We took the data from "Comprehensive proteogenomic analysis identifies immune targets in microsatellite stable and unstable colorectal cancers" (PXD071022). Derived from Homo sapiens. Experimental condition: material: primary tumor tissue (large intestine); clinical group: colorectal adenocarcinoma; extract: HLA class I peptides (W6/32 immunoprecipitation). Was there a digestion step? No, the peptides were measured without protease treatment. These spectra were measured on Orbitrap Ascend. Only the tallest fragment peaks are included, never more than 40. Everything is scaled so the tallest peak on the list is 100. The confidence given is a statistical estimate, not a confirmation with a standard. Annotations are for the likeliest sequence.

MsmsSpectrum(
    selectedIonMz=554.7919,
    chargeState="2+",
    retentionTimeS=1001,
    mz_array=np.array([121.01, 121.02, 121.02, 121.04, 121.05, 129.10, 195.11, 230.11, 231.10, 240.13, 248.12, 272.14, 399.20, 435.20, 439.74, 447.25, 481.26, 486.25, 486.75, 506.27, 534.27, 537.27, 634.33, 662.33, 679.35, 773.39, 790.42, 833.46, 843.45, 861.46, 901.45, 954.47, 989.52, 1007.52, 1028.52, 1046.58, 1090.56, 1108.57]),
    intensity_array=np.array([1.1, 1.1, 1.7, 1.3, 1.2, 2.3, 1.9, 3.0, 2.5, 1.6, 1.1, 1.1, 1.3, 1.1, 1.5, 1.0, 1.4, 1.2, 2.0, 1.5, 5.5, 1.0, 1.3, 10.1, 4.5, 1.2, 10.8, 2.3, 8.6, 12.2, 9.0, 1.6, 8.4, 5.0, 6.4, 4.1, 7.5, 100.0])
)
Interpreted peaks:
- 248.12: y2 +QT
- 447.25: y4 +KA
- 272.14: b2 +RD
- 435.20: b3 +Y
- 534.27: b4 +V
- 662.33: b5 +Q
- 790.42: b6 +K
- 861.46: b7 +A
- 989.52: b8 +Q
- 230.11: y2-H2O
- 231.10: y2-NH3
- 773.39: b6-NH3
- 843.45: b7-H2O
- 486.25: b8-H2O++
- 486.75: b8-NH3++
- 506.27: a4
- 634.33: a5
- 833.46: a7
- 1108.57: parent
Possible peptides: {"RDYVQKAQT": "99%"}
Modifications: none; Molecular formula: C47H77N15O16; Mass error: +1.8 ppm; Precursor neutral mass: 1107.569 Da; Order taken from the database: R1-D2